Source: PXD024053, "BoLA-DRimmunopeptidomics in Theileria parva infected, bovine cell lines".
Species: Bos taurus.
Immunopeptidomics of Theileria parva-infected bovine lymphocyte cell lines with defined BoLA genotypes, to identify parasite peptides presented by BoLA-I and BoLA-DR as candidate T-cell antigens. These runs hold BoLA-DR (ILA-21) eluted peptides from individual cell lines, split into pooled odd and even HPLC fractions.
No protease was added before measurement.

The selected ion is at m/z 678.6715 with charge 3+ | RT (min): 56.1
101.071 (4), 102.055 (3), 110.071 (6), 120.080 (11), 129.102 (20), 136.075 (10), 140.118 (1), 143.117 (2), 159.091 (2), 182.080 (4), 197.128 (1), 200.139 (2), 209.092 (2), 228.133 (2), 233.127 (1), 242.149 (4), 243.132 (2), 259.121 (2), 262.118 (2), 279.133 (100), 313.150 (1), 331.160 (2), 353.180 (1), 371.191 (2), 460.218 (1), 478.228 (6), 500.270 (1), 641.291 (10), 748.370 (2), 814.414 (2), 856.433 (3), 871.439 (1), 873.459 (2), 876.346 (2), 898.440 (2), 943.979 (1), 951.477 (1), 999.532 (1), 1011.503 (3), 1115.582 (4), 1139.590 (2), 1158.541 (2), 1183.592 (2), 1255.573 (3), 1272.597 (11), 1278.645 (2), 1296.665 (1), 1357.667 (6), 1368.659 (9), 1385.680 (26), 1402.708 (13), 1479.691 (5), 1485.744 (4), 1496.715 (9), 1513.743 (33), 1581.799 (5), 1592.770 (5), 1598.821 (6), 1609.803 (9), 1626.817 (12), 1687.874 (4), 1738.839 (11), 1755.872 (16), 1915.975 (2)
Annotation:
182.080  y1
279.133  y2
331.160  b3
478.228  b4
641.291  b5
1272.597  b10
1385.680  b11
1513.743  b12
1626.817  b13
1755.872  b14
313.150  b3-H2O
460.218  b4-H2O
1255.573  b10-NH3
1368.659  b11-NH3
1496.715  b12-NH3
748.370  b12-H2O++
1609.803  b13-NH3
1738.839  b14-NH3
1485.744  a12
1598.821  a13
200.139  NL-CO internal
228.133  NL internal
242.149  LQ internal
243.132  LE internal
262.118  NF internal
353.180  QLE-H2O internal
371.191  QLE internal
101.071  Q immonium
102.055  E immonium
120.080  F immonium
136.075  Y immonium
Peptide: SDKFYKQNFNLQLEPY
Reliability: 0.99
Other candidates: none in contention
Modifications: none
Elemental formula: C95H136N22O28
Matched intensity: 74%
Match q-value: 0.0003
Source protein: Apolipoprotein B (APOB, E1BNR0)
Taxon: Bos taurus
Neutral mass: 2032.993 Da
Stretches of unproven order: S1-K3, K6-N10